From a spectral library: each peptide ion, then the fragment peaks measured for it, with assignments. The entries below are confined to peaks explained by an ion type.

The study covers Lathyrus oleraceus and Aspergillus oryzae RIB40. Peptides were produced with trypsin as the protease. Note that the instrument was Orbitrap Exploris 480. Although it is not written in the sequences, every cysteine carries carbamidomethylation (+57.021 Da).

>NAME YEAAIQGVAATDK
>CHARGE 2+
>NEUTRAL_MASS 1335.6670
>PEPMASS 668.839
mz	Abundance	Annotation
136.076	100	immonium Y
147.114	9	y1
185.131	9	int. AI
265.119	55	a2
272.123	7	int. EAA
285.156	8	int. QGV
293.113	53	b2
364.150	35	b3
407.195	11	a4
435.190	18	b4
505.260	14	y5
661.355	26	y7
772.399	14	y8-NH3
789.417	20	y8
902.513	8	y9
1044.577	12	y11
Estimated probability: 99%